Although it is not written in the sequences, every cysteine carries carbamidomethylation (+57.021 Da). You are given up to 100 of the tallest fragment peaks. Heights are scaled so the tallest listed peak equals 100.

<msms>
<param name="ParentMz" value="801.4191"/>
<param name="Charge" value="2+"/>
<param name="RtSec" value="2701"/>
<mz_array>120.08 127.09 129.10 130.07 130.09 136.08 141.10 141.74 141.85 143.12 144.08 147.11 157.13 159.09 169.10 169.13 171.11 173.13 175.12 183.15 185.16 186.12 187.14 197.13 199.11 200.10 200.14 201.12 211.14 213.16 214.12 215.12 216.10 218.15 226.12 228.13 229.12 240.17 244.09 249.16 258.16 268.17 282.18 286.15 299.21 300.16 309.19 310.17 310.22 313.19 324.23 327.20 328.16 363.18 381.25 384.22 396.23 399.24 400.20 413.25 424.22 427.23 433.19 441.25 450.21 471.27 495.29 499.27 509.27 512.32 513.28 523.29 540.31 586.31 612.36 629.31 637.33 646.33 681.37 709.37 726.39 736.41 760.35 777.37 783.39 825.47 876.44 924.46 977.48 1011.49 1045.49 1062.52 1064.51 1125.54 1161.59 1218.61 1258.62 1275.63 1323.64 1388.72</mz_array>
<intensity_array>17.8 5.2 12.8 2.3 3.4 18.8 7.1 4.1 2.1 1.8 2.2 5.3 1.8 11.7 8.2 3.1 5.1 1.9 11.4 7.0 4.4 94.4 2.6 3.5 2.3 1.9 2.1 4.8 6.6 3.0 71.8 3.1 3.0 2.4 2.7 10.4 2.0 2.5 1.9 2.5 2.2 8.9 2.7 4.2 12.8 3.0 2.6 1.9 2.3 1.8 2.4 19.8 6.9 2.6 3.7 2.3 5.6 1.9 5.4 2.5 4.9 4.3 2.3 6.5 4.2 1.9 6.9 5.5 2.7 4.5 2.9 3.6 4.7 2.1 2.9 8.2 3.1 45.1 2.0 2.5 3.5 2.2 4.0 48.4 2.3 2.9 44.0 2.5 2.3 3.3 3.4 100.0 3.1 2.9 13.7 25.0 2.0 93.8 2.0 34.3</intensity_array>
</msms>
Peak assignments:
175.12	y1
363.18	y3
450.21	y4
646.33	y6
777.37	y7
876.44	y8
1062.52	y9
1161.59	y10
1218.61	y11
1275.63	y12
1388.72	y13
214.12	b2
327.20	b3
384.22	b4
441.25	b5
540.31	b6
726.39	b7
825.47	b8
433.19	y4-NH3
629.31	y6-NH3
760.35	y7-NH3
1045.49	y9-NH3
309.19	b3-H2O
424.22	b5-NH3
523.29	b6-NH3
709.37	b7-NH3
186.12	a2
299.21	a3
512.32	a6
143.12	int IG-CO
169.13	int PV-CO
171.11	int IG
185.16	int VI-CO
197.13	int PV
213.16	int VI
228.13	int IGG
258.16	int VW-CO
286.15	int VW
400.20	int GGVW
159.09	immonium W
First choice: NVIGGVWVMPVSGMR, very strong
Chemical formula: C71H116N20O18S2; Precursor mass error: +1.2 ppm; Residues the ladder does not order: N1-V2, P10-V11, G13-M14

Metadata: enzyme=trypsin. Precursors were fragmented using HCD; instrument: Q Exactive HF.